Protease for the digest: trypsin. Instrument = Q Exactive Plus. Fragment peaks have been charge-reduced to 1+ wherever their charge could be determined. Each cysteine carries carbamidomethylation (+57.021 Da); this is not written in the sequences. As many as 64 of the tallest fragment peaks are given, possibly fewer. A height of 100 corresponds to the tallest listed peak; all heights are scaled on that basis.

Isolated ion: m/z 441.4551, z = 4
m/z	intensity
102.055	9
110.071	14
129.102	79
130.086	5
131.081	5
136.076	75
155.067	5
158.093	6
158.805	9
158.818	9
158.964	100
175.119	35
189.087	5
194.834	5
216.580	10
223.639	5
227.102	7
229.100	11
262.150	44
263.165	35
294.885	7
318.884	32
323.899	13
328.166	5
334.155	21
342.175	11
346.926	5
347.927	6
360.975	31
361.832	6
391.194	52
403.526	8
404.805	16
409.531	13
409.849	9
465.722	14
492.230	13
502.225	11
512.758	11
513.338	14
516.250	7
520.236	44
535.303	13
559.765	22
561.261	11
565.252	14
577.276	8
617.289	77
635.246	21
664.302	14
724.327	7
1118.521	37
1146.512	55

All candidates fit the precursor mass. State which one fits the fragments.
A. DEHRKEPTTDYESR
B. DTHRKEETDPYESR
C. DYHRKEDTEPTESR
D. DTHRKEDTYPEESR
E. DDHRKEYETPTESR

D fits best.

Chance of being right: 99%
Fragment matches:
102.055  imm(E)
110.071  imm(H)
136.076  imm(Y)
158.093  y1-NH3
175.119  y1
189.087  a2
227.102  PE internal
262.150  y2
391.194  y3
492.230  b8++
502.225  y4-H2O
516.250  y12+++
520.236  y4
565.252  b9-NH3++
617.289  y5
1118.521  a9
1146.512  b9